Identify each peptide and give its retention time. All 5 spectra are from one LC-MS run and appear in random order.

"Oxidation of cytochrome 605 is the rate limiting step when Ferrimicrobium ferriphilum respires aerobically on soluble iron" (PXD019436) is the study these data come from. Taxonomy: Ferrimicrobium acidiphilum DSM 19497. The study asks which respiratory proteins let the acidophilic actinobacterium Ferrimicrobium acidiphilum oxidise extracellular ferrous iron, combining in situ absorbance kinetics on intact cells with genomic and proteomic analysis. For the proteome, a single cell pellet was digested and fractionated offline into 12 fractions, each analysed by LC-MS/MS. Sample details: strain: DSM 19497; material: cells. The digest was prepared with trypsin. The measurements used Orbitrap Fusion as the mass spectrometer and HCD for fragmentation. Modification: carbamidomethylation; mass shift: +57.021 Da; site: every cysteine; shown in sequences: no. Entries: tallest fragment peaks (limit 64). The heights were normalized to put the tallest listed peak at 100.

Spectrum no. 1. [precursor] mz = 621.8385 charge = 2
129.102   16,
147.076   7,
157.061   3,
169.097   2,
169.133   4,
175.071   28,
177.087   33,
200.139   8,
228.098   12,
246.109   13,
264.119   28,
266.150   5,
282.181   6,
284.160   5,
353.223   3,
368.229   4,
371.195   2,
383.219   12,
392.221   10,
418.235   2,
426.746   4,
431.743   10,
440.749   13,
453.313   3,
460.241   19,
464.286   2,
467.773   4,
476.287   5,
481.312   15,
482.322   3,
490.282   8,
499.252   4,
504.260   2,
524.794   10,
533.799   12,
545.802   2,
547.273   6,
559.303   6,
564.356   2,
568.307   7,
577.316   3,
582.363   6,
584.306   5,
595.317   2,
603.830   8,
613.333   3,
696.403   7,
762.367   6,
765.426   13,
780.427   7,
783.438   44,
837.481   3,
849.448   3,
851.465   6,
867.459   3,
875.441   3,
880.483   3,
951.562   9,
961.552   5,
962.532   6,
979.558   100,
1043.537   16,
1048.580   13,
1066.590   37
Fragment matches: 177.087 [y2 +SA]; 264.119 [y3 +S]; 460.241 [y5 +PV]; 547.273 [y6 +S]; 762.367 [y8 +TN]; 875.441 [y9 +L]; 1043.537 [y11 +PA]; 200.139 [b2 +KA]; 368.229 [b4 +PA]; 481.312 [b5 +L]; 582.363 [b6 +T]; 696.403 [b7 +N]; 783.438 [b8 +S]; 392.221 [b8(2+)]; 880.483 [b9 +P]; 440.749 [b9(2+)]; 979.558 [b10 +V]; 490.282 [b10(2+)]; 1066.590 [b11 +S]; 533.799 [b11(2+)]; 577.316 [b12(2+) +S]; 246.109 [y3-H2O]; 464.286 [b5-NH3]; 564.356 [b6-H2O]; 765.426 [b8-H2O]; 383.219 [b8-H2O(2+)]; 431.743 [b9-H2O(2+)]; 961.552 [b10-H2O]; 962.532 [b10-NH3]; 1048.580 [b11-H2O]; 524.794 [b11-H2O(2+)]; 568.307 [b12-H2O(2+)]; 951.562 [a10]; 147.076 [int(SS-CO)]; 157.061 [int(SS-H2O)]; 169.097 [int(AP)]; 175.071 [int(SS)]; 266.150 [int(SPV-H2O)]; 282.181 [int(PAL)]; 284.160 [int(SPV)]; 371.195 [int(SPVS)]; 584.306 [int(PALTNS)]
Candidates:
#1 KAPALTNSPVSSA [0.99]
RT: 22.2 min

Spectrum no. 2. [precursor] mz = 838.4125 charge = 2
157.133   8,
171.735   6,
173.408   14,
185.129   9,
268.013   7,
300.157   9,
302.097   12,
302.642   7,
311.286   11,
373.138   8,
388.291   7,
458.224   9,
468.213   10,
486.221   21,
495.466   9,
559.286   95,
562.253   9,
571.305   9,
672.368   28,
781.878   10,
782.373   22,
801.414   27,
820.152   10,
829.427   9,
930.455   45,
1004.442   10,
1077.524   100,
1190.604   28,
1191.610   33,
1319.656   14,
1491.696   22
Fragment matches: 559.286 [y5]; 672.368 [y6 +I]; 801.414 [y7 +Q[+0.9840]]; 930.455 [y8 +E]; 1077.524 [y9 +F]; 1190.604 [y10 +I]; 1319.656 [y11 +E]; 1491.696 [y13 +N[+0.9840]G]; 781.878 [y14(2+) +A]; 185.129 [b2 +IA]; 300.157 [b3 +N[+0.9840]]; 486.221 [b5 +GE]; 468.213 [b5-H2O]; 157.133 [a2]; 458.224 [a5]; 302.097 [int(N[+0.9840]GE)]; 373.138 [int(AN[+0.9840]GE)]; 1191.610 [y10 13C]
Candidates:
#1 IAN[+0.9840]GEIFEQ[+0.9840]IPASER [0.99]
RT: 36.1 min

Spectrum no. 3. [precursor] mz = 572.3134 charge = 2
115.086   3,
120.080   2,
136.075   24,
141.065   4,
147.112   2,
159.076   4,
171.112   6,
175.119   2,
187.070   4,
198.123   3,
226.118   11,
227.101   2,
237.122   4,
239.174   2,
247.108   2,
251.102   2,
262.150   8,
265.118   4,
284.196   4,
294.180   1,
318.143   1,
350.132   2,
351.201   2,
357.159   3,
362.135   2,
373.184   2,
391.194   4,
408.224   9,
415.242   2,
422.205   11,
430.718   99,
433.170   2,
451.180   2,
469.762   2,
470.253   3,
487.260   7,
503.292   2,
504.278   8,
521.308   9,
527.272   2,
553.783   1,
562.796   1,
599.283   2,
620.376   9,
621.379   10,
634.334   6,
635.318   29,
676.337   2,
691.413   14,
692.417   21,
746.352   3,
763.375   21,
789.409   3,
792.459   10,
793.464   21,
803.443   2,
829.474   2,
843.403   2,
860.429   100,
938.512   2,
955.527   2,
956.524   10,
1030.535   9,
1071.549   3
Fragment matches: 175.119 [y1 +R]; 262.150 [y2 +S]; 391.194 [y3 +Q[+0.9840]]; 504.278 [y4 +I]; 635.318 [y5 +M]; 763.375 [y6 +Q]; 860.429 [y7 +P]; 430.718 [y7(2+)]; 487.260 [y8(2+) +L]; 1030.535 [y9 +G]; 171.112 [b2 +LG]; 284.196 [b3 +L]; 373.184 [y3-H2O]; 746.352 [y6-NH3]; 843.403 [y7-NH3]; 422.205 [y7-NH3(2+)]; 198.123 [int(PQ-CO)]; 226.118 [int(PQ)]; 357.159 [int(PQM)]; 599.283 [int(PQMIQ[+0.9840])]
Candidates:
#1 LGLPQMIQ[+0.9840]SR [0.98]
RT: 32.3 min

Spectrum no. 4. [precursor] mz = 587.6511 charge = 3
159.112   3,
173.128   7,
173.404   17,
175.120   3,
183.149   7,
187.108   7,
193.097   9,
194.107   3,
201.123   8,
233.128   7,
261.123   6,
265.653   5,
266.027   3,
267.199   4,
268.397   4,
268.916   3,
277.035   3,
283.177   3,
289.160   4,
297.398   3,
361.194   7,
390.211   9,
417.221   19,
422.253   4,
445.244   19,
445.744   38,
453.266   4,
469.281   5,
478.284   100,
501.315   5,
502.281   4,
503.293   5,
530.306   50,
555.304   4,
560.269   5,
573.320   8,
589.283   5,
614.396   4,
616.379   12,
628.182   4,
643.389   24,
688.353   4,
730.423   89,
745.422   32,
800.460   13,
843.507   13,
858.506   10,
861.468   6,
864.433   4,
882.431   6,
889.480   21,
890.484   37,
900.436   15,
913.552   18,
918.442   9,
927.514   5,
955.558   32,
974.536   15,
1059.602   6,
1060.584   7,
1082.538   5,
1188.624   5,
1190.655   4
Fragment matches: 175.120 [y1 +R]; 289.160 [y2 +N]; 417.221 [y3 +Q]; 530.306 [y4 +I]; 265.653 [y4(2+)]; 643.389 [y5 +I]; 730.423 [y6 +S]; 843.507 [y7 +I]; 422.253 [y7(2+)]; 1188.624 [y10 +N[+0.9840]ET]; 187.108 [b2 +VS]; 573.320 [b6]; 688.353 [b7 +N[+0.9840]]; 918.442 [b9 +ET]; 900.436 [b9-H2O]; 159.112 [a2]; 469.281 [int(IIQN)]
Candidates:
#1 VSTATLN[+0.9840]ETISIIQNR [0.99]
RT: 54.1 min

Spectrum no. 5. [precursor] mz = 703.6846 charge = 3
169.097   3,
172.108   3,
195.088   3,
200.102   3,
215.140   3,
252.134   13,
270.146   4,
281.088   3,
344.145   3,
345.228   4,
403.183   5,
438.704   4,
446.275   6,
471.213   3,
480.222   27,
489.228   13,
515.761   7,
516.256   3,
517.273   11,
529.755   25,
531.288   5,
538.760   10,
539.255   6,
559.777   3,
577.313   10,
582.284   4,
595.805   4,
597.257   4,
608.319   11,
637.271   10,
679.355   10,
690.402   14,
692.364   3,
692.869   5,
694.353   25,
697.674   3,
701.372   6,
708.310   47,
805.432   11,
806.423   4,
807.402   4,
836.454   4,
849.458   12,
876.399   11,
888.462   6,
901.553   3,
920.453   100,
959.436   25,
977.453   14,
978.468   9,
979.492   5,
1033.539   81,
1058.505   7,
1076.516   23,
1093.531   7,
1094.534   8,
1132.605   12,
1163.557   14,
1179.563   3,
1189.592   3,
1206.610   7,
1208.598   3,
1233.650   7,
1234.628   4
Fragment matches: 345.228 [y3 +VAR]; 446.275 [y4 +T]; 577.313 [y5 +M]; 690.402 [y6 +I]; 805.432 [y7 +D]; 920.453 [y8 +N[+0.9840]]; 1033.539 [y9 +L]; 517.273 [y9(2+)]; 1132.605 [y10 +V]; 1233.650 [y11 +T]; 701.372 [y13(2+) +PA]; 195.088 [b2 +GH]; 637.271 [b8]; 708.310 [b9 +A]; 403.183 [b10(2+) +P]; 876.399 [b11 +A]; 438.704 [b11(2+)]; 977.453 [b12 +T]; 489.228 [b12(2+)]; 1076.516 [b13 +V]; 538.760 [b13(2+)]; 1189.592 [b14 +L]; 608.319 [y11-H2O(2+)]; 692.364 [y13-H2O(2+)]; 692.869 [y13-NH3(2+)]; 959.436 [b12-H2O]; 480.222 [b12-H2O(2+)]; 1058.505 [b13-H2O]; 529.755 [b13-H2O(2+)]; 697.674 [precursor-H2O(3+)]; 169.097 [int(AP)]; 200.102 [int(AGA)]; 252.134 [int(PAT-H2O)]; 270.146 [int(PAT)]; 344.145 [int(LN[+0.9840]D)]
Candidates:
#1 GHGAGAGEAPATVLN[+0.9840]DIMTVAR [0.98]
RT: 31.4 min